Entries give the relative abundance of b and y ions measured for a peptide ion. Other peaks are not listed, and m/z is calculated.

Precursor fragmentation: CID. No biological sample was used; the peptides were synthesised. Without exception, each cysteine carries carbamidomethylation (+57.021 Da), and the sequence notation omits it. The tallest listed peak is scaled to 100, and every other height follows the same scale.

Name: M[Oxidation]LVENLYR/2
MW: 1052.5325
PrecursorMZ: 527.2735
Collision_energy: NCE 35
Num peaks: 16
175.1190 4 y1
261.1267 31 b2
283.1583 1 y4(2+)
338.1823 21 y2
360.1952 52 b3
397.2138 2 y6(2+)
451.2664 7 y3
453.7558 1 y7(2+)
489.2378 7 b4
565.3093 21 y4
603.2807 2 b5
694.3519 100 y5
716.3647 8 b6
793.4203 94 y6
879.4280 3 b7
906.5043 5 y7

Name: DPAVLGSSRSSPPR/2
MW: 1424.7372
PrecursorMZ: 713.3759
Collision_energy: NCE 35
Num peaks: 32
213.0870 1 b2
272.1717 1 y2
284.1241 1 b3
369.2245 1 y3
383.1925 1 b4
393.7145 1 y7(2+)
437.2305 1 y8(2+)
456.2565 1 y4
465.7412 1 y9(2+)
485.7513 1 b10(2+)
496.2766 1 b5
522.2833 1 y10(2+)
543.2885 1 y5
553.2980 1 b6
571.8174 1 y11(2+)
577.7936 1 b12(2+)
607.3360 1 y12(2+)
626.3200 1 b13(2+)
640.3301 1 b7
655.8624 100 y13(2+)
699.3896 1 y6
727.3621 1 b8
786.4217 1 y7
873.4537 1 y8
883.4632 1 b9
930.4752 1 y9
970.4952 1 b10
1043.5592 1 y10
1057.5272 1 b11
1142.6277 1 y11
1154.5801 1 b12
1251.6328 1 b13

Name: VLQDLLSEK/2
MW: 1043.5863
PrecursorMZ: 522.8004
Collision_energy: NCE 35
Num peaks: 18
147.1128 1 y1
213.1598 21 b2
276.1554 7 y2
295.1814 1 y5(2+)
341.2183 8 b3
363.1874 25 y3
416.7242 23 y7(2+)
456.2453 3 b4
473.2662 11 y8(2+)
476.2715 9 y4
569.3293 5 b5
589.3555 5 y5
682.4134 15 b6
704.3825 31 y6
769.4454 4 b7
832.4411 100 y7
898.4880 2 b8
945.5251 6 y8

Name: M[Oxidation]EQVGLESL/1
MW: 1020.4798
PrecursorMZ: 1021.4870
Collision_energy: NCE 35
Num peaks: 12
348.1765 1 y3
405.1439 19 b3
461.2606 1 y4
504.2122 31 b4
518.2820 3 y5
561.2337 8 b5
617.3505 27 y6
674.3178 44 b6
745.4091 18 y7
803.3604 100 b7
874.4517 1 y8
890.3924 52 b8

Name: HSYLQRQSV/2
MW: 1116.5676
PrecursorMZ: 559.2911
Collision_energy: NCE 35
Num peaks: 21
205.1183 2 y2
225.0982 46 b2
251.1264 2 b4(2+)
315.1557 4 b5(2+)
333.1768 2 y3
365.7140 1 y6(2+)
388.1616 13 b3
393.2063 3 b6(2+)
447.2456 1 y7(2+)
457.2356 28 b7(2+)
489.2780 16 y4
500.7516 90 b8(2+)
501.2456 90 b4
617.3365 27 y5
629.3042 9 b5
730.4206 42 y6
785.4053 8 b6
893.4839 100 y7
913.4639 1 b7
980.5160 68 y8
1000.4959 1 b8

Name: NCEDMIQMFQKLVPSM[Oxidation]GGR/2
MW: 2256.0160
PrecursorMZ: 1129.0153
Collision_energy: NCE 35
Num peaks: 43
404.1234 1 b3
436.1973 1 y4
480.7684 1 y9(2+)
519.1504 5 b4
523.2293 3 y5
618.3319 1 y11(2+)
620.2820 97 y6
650.1909 6 b5
683.8521 5 y12(2+)
713.3016 2 b11(2+)
719.3505 30 y7
747.8814 7 y13(2+)
763.2750 8 b6
804.4235 10 y14(2+)
819.3779 1 b13(2+)
832.4346 21 y8
869.9437 30 y15(2+)
891.3335 6 b7
911.4202 3 b15(2+)
927.4572 7 y16(2+)
960.5295 22 y9
984.9379 5 b16(2+)
991.9785 4 y17(2+)
1013.4487 6 b17(2+)
1022.3740 10 b8
1041.9595 5 b18(2+)
1071.9938 10 y18(2+)
1088.5881 100 y10
1169.4424 10 b9
1235.6565 19 y11
1297.5010 11 b10
1366.6970 14 y12
1425.5959 6 b11
1494.7556 19 y13
1538.6801 31 b12
1607.8396 4 y14
1637.7484 97 b13
1734.8011 2 b14
1738.8801 3 y15
1821.8333 1 b15
1853.9071 1 y16
1968.8687 1 b16
1982.9497 1 y17

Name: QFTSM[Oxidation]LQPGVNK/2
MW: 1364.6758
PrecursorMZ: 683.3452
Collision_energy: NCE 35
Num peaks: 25
261.1557 9 y2
276.1343 2 b2
360.2242 2 y3
377.1819 1 b3
378.2242 1 y7(2+)
417.2456 2 y4
451.7419 1 y8(2+)
464.2140 1 b4
495.2579 2 y9(2+)
514.2984 100 y5
545.7817 2 y10(2+)
611.2494 1 b5
619.3159 1 y11(2+)
642.3569 16 y6
724.3334 5 b6
755.4410 7 y7
852.3920 29 b7
902.4764 3 y8
949.4448 1 b8
989.5084 5 y9
1006.4662 1 b9
1090.5562 9 y10
1105.5347 6 b10
1219.5776 2 b11
1237.6245 1 y11

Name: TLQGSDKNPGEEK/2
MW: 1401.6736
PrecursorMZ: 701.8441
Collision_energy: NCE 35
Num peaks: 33
215.1390 5 b2
276.1554 18 y2
337.1612 1 y6(2+)
343.1976 6 b3
400.2191 4 b4
401.2087 4 y7(2+)
405.1980 2 y3
422.7116 1 b8(2+)
462.2195 6 y4
471.2380 1 b9(2+)
487.2511 3 b5
499.7487 1 b10(2+)
502.2382 2 y9(2+)
530.7489 10 y10(2+)
559.2722 100 y5
564.2700 4 b11(2+)
594.7782 93 y11(2+)
602.2780 19 b6
628.7913 6 b12(2+)
651.3203 24 y12(2+)
673.3151 45 y6
730.3730 14 b7
801.4101 63 y7
844.4159 57 b8
916.4371 23 y8
941.4687 2 b9
998.4902 6 b10
1003.4691 22 y9
1060.4906 96 y10
1127.5327 43 b11
1188.5491 14 y11
1256.5753 19 b12
1301.6332 1 y12

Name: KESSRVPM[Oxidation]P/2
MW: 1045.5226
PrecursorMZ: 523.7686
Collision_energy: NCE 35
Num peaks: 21
258.1448 16 b2
263.1060 4 y2
308.1678 2 y5(2+)
344.1928 4 b6(2+)
345.1768 11 b3
351.6838 5 y6(2+)
360.1588 15 y3
392.7192 5 b7(2+)
395.1998 2 y7(2+)
432.2089 11 b4
459.2272 19 y4
459.7211 19 y8(2+)
466.2369 100 b8(2+)
588.3100 10 b5
615.3283 4 y5
687.3784 18 b6
702.3604 46 y6
784.4312 4 b7
789.3923 78 y7
918.4349 34 y8
931.4666 5 b8

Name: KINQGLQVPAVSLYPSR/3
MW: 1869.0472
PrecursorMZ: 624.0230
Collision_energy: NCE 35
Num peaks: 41
175.1190 1 y1
242.1863 1 b2
261.6372 1 y4(2+)
262.1510 1 y2
271.1583 1 b5(2+)
318.1792 1 y5(2+)
327.7003 2 b6(2+)
356.2292 3 b3
359.2037 33 y3
361.6952 2 y6(2+)
391.7296 5 b7(2+)
411.2294 4 y7(2+)
441.2638 22 b8(2+)
484.2878 2 b4
489.7902 8 b9(2+)
495.2744 94 y9(2+)
522.2671 100 y4
525.3087 15 b10(2+)
541.3093 2 b5
544.8086 10 y10(2+)
574.8430 38 b11(2+)
635.3511 27 y5
654.3933 7 b6
674.9010 79 b13(2+)
693.8906 1 y13(2+)
722.3832 51 y6
756.4327 56 b14(2+)
782.4519 17 b7
804.9590 1 b15(2+)
821.4516 15 y7
848.4750 3 b16(2+)
871.4834 5 y16(2+)
881.5203 70 b8
892.4887 7 y8
978.5731 1 b9
989.5414 39 y9
1049.6102 4 b10
1088.6099 1 y10
1148.6786 2 b11
1216.6685 1 y11
1235.7107 1 b12

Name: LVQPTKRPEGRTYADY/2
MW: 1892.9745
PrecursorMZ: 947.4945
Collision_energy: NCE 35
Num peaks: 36
297.1081 1 y2
341.2183 1 b3
368.1452 1 y3
438.2711 1 b4
525.3087 1 b9(2+)
531.2086 1 y4
536.2407 1 y9(2+)
539.3188 1 b5
553.8195 1 b10(2+)
614.2913 1 y10(2+)
631.8701 2 b11(2+)
632.2562 2 y5
667.4138 1 b6
678.3387 1 y11(2+)
682.3939 1 b12(2+)
728.8626 1 y12(2+)
763.9255 1 b13(2+)
777.3890 2 y13(2+)
788.3574 1 y6
799.4441 2 b14(2+)
823.5148 2 b7
841.4183 1 y14(2+)
845.3788 8 y7
856.9576 100 b15(2+)
920.5676 1 b8
974.4214 1 y8
1049.6102 10 b9
1071.4741 4 y9
1106.6317 1 b10
1227.5753 1 y10
1262.7328 1 b11
1355.6703 2 y11
1363.7805 1 b12
1456.7179 1 y12
1553.7706 1 y13
1681.8292 1 y14

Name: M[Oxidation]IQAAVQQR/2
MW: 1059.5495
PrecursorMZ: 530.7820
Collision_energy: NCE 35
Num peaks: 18
175.1190 5 y1
261.1267 28 b2
265.6559 1 y4(2+)
301.1745 1 y5(2+)
303.1775 17 y2
336.6930 1 y6(2+)
389.1853 32 b3
400.7223 9 y7(2+)
431.2361 61 y3
457.2643 1 y8(2+)
460.2224 22 b4
601.3416 42 y5
630.3279 35 b6
672.3787 62 y6
758.3865 8 b7
800.4373 100 y7
886.4451 7 b8
913.5214 3 y8

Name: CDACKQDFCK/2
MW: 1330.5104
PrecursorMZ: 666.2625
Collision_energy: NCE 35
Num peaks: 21
276.0649 21 b2
307.1435 15 y2
318.1174 4 b5(2+)
347.1020 13 b3
382.1467 2 b6(2+)
454.2119 25 y3
493.2151 11 y7(2+)
507.1326 15 b4
513.1944 7 b8(2+)
528.7337 29 y8(2+)
569.2388 27 y4
593.2097 23 b9(2+)
635.2276 100 b5
763.2862 11 b6
825.3923 26 y6
878.3131 25 b7
985.4230 4 y7
1025.3815 14 b8
1056.4601 13 y8
1171.4871 2 y9
1185.4122 12 b9

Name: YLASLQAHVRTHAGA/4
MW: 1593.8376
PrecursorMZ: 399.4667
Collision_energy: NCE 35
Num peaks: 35
147.0764 1 y2
178.0899 1 y4(2+)
218.1135 1 y3
277.1547 8 b2
283.4877 1 y8(3+)
306.6642 1 y6(2+)
307.1667 1 y9(3+)
348.1918 1 b3
349.8529 1 y10(3+)
355.1725 1 y4
356.1985 1 y7(2+)
380.5489 1 b10(3+)
387.5476 4 y11(3+)
414.2314 1 b11(3+)
416.5583 8 y12(3+)
424.7279 2 y8(2+)
440.2373 100 y13(3+)
456.2201 1 y5
460.2465 9 y9(2+)
477.9320 12 y14(3+)
502.6039 1 b14(3+)
524.2758 11 y10(2+)
548.3079 3 b5
570.3196 1 b10(2+)
580.8178 7 y11(2+)
612.3212 1 y6
620.8435 1 b11(2+)
624.3338 6 y12(2+)
659.8524 1 y13(2+)
676.3665 1 b6
689.3729 1 b12(2+)
711.3896 1 y7
716.3944 1 y14(2+)
753.4022 1 b14(2+)
848.4485 1 y8